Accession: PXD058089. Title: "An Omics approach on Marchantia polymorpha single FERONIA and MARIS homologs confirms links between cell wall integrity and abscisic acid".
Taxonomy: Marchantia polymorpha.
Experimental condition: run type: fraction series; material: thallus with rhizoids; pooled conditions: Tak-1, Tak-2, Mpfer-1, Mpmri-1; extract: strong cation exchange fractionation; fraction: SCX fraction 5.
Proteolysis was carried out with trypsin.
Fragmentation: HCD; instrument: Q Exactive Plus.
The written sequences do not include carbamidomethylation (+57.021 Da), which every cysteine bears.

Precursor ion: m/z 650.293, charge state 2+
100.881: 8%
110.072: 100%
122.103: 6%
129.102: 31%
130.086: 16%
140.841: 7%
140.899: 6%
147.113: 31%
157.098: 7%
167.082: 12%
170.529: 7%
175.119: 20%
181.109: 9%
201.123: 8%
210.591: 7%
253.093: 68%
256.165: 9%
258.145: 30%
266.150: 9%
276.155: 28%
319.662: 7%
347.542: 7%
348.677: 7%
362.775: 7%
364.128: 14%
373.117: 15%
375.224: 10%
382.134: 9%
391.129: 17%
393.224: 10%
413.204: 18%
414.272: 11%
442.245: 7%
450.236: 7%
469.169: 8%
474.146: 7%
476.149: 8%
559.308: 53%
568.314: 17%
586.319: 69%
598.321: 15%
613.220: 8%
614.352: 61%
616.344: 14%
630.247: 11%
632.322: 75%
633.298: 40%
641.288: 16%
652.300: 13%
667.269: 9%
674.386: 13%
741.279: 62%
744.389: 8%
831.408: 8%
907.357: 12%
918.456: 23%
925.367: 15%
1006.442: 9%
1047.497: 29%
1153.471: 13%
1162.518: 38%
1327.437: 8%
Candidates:
1. HDESSGQPSVEK (prob. 99%)
Calculated monoisotopic mass: 1298.5739 Da
Backbone bonds with an ion: 10 of 11
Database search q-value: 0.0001
Protein: RRM domain-containing protein (AXG93_424s1030, A0A176WBG2)
Position in protein: 162-173
Taxon: Marchantia polymorpha
Explained peaks: 110.07: imm. H, 253.09: b2, 741.28: b7, 559.31: y5, 1162.52: y11, 147.11: y1, 129.10: y1-H2O, 258.15: y2-H2O, 1047.50: y10, 276.16: y2, 918.46: y9, 413.20: int. PSVE, 130.09: y1-NH3, 641.29: precursor-H2O^2, 925.37: b9, 364.13: b3-H2O, 1153.47: b11, 907.36: b9-H2O, 375.22: y3, 382.13: b3, 613.22: b6, 744.39: y7, 469.17: b4